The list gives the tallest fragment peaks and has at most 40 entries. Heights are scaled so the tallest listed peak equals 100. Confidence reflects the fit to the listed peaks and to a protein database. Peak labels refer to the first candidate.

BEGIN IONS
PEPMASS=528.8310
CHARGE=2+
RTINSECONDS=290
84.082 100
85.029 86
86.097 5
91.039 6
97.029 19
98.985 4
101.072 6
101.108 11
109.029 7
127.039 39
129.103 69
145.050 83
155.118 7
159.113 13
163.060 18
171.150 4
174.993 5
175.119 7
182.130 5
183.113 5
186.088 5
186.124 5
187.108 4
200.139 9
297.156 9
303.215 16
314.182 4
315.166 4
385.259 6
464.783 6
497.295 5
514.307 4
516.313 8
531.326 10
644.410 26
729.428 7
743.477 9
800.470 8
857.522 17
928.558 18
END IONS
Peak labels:
84.082 → immonium K-NH3
86.097 → immonium L/I
101.108 → a1
129.103 → y1-H2O
182.130 → b2-H2O
183.113 → b2-NH3
200.139 → b2
297.156 → b3-NH3
303.215 → y2
314.182 → b3
464.783 → y8++
531.326 → y4
644.410 → y5
743.477 → y6
857.522 → y7
928.558 → y8
Top candidate: KANVLLDRK
Match probability: 99%
Runners-up: none in contention
Modified residues: none; Molecular formula: C46H85N15O13; Precursor mass error: +2.2 ppm; Share of listed intensity explained: 47%; Backbone bonds with an ion: 6 of 8; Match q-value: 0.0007; Protein match: Large ribosomal subunit protein bL20 (rplT, A0A0K2G7B9); Organism: Nitrospira moscoviensis; Neutral mass: 1055.647 Da; Residues whose order the peaks leave open: L6-D7, R8-K9

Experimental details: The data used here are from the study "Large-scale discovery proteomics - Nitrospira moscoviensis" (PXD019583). This one is from Nitrospira moscoviensis. Experimental condition: strain: M-1; genome: NZ_CP011801.1; material: cells; medium: NOB mineral salts medium with nitrite; setting: membrane bioreactor, steady state; extract: membrane protein fraction (DDM solubilised). The proteins had been digested by trypsin. Tandem mass spectra were obtained on Q Exactive.